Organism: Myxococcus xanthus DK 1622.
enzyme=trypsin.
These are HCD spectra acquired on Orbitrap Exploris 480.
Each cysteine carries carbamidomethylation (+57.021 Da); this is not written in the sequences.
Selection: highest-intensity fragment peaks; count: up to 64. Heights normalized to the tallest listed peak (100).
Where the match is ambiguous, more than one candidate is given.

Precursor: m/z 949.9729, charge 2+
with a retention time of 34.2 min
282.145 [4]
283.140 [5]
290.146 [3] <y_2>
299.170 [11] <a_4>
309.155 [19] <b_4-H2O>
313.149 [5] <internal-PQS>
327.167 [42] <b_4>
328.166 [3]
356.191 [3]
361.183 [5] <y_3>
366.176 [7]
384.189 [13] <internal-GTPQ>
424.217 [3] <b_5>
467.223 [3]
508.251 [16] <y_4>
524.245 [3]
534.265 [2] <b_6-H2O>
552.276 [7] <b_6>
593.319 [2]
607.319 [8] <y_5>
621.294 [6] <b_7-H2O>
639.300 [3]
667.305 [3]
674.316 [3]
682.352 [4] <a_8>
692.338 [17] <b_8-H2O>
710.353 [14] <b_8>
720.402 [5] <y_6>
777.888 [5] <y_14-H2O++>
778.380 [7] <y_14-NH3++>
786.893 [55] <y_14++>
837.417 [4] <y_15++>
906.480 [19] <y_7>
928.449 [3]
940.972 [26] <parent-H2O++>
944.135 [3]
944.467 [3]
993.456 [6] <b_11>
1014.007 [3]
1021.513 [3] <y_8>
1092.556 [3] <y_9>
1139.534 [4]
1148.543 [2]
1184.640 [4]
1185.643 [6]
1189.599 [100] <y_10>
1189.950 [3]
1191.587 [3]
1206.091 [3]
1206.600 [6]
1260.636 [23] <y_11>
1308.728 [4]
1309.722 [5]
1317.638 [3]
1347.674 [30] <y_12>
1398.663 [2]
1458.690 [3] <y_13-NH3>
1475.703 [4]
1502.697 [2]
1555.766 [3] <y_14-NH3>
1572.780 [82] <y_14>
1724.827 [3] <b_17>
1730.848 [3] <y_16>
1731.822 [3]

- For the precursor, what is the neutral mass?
  It is 1897.931 Da, since (m/z − 1.00728) × 2 gives that value.

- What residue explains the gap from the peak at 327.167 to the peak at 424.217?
  The peaks are 97.050 apart, matching proline (P) with residue mass 97.053.

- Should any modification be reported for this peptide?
  No, there is none to report.

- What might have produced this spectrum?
  PAGTPQSAPADWLVFADR (0.99)

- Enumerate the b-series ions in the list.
  b4, b5, b6, b8, b11 and b17.